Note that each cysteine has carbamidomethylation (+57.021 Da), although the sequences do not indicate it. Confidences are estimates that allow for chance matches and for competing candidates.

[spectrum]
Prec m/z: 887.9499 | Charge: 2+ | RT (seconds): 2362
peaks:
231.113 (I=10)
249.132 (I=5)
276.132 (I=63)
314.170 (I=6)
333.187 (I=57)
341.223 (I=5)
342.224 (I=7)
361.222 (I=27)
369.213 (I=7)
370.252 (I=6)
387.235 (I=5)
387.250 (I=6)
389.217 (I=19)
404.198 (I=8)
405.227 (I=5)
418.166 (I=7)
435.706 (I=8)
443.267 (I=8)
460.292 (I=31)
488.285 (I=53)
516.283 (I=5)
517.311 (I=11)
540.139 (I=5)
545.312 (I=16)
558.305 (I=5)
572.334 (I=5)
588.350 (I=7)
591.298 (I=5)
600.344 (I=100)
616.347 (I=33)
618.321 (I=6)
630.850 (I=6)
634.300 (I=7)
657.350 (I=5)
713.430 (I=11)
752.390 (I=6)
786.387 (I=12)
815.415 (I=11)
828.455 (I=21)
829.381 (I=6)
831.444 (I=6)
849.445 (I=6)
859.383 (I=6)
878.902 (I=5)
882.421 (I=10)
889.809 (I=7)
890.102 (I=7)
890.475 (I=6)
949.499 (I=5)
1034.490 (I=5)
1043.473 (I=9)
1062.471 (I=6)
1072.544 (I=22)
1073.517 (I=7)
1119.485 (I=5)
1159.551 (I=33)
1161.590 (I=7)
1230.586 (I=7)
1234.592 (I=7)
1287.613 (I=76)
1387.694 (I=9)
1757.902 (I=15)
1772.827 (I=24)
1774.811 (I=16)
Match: FGALVGASDEDLPGLASR (0.99)
Calculated monoisotopic mass: 1773.8897 Da | Mass error: -2.5 ppm | Explained intensity: 61% | Protein match: Acetyltransferase domain protein (CCNA_01302, A0A0H3C680) | Protein positions: 114-131 | Species: Caulobacter vibrioides | Precursor neutral mass: 1773.885 Da
Ions assigned: 600.34 (y6), 1287.61 (y13), 276.13 (b3), 333.19 (y3), 488.29 (b5), 616.35 (b7), 1159.55 (y11), 460.29 (a5), 361.22 (a4), 828.46 (y8), 389.22 (b4), 545.31 (b6), 517.31 (a6), 713.43 (y7), 1230.59 (y12), 588.35 (a7), 1062.47 (b11)

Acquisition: Sampled organism(s): Caulobacter vibrioides NA1000. Conditions of this sample: strain: NA1000; material: whole cells. Peptides were generated by digestion with trypsin. Instrument = timsTOF Pro.